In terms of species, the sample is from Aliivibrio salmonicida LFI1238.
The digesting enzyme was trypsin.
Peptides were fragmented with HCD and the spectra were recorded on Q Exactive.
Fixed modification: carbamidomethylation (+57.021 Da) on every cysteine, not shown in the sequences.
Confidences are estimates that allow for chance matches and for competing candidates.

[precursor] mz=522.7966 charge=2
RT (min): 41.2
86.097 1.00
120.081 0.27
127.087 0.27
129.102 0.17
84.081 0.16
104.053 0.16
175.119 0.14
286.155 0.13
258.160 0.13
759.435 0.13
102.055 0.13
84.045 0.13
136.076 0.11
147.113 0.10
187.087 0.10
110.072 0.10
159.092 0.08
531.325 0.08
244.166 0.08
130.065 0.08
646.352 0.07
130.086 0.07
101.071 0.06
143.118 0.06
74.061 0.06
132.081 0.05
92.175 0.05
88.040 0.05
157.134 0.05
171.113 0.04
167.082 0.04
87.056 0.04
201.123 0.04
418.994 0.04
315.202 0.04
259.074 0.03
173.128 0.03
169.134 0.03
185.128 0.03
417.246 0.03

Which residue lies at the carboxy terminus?
The residue is arginine (R).

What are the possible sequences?
VWLDGVLSR (confidence 0.99)

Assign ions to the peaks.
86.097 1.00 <Imm-L/I>
120.081 0.27 <unassigned>
127.087 0.27 <unassigned>
129.102 0.17 <unassigned>
84.081 0.16 <unassigned>
104.053 0.16 <unassigned>
175.119 0.14 <y1>
286.155 0.13 <b2>
258.160 0.13 <a2>
759.435 0.13 <y7>
102.055 0.13 <unassigned>
84.045 0.13 <unassigned>
136.076 0.11 <unassigned>
147.113 0.10 <unassigned>
187.087 0.10 <unassigned>
110.072 0.10 <unassigned>
159.092 0.08 <Imm-W>
531.325 0.08 <y5>
244.166 0.08 <unassigned>
130.065 0.08 <unassigned>
646.352 0.07 <y6>
130.086 0.07 <unassigned>
101.071 0.06 <unassigned>
143.118 0.06 <unassigned>
74.061 0.06 <unassigned>
132.081 0.05 <unassigned>
92.175 0.05 <unassigned>
88.040 0.05 <Imm-D>
157.134 0.05 <unassigned>
171.113 0.04 <unassigned>
167.082 0.04 <unassigned>
87.056 0.04 <unassigned>
201.123 0.04 <unassigned>
418.994 0.04 <unassigned>
315.202 0.04 <unassigned>
259.074 0.03 <unassigned>
173.128 0.03 <unassigned>
169.134 0.03 <unassigned>
185.128 0.03 <unassigned>
417.246 0.03 <unassigned>